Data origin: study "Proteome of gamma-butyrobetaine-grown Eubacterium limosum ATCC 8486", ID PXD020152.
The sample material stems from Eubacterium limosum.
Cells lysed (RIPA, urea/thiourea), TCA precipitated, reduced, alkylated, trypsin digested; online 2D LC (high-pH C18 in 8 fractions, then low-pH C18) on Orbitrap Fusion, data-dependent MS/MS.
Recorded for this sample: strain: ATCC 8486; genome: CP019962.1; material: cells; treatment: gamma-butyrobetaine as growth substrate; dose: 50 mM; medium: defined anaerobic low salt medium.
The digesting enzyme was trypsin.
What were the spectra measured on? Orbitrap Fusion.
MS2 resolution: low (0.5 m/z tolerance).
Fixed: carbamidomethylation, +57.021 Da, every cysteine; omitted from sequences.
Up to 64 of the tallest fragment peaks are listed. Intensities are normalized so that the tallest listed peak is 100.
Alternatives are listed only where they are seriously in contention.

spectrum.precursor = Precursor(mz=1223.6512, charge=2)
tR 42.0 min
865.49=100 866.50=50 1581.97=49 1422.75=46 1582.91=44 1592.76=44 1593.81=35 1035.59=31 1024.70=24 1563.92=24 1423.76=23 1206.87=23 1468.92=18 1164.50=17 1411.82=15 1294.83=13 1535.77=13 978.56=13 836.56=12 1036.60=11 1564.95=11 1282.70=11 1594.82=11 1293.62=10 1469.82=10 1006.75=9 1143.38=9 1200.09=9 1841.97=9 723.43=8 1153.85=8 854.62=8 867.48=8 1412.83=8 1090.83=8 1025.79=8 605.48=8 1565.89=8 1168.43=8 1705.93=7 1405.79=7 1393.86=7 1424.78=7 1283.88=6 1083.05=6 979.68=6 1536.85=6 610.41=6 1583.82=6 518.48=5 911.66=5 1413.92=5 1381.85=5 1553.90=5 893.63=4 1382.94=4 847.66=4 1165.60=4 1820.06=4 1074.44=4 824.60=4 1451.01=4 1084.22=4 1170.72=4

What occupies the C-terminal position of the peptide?
K (lysine).

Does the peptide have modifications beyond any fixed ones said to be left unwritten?
No, nothing to report.

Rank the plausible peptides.
1. SIVTQVLLGIEEEGLPYSLEEK (very strong)

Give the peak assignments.
518.48 y4 | 605.48 y5 | 610.41 b6-H2O | 723.43 b7-H2O | 836.56 b8-H2O | 854.62 b8 | 865.49 y7 | 866.50 y7 iso1 | 893.63 b9-H2O | 911.66 b9 | 978.56 y8 | 979.68 y8 iso1 | 1006.75 b10-H2O | 1024.70 b10 | 1025.79 b10 iso1 | 1035.59 y9 | 1036.60 y9 iso1 | 1153.85 b11 | 1164.50 y10 | 1165.60 y10 iso1 | 1282.70 b12 | 1283.88 b12 iso1 | 1293.62 y11 | 1393.86 b13-H2O | 1405.79 y12-NH3 | 1411.82 b13 | 1412.83 b13 iso1 | 1422.75 y12 | 1423.76 y12 iso1 | 1468.92 b14 | 1469.82 b14 iso1 | 1535.77 y13 | 1536.85 y13 iso1 | 1553.90 a15 | 1563.92 b15-H2O | 1581.97 b15 | 1582.91 b15 iso1 | 1592.76 y14 | 1593.81 y14 iso1 | 1705.93 y15 | 1841.97 b17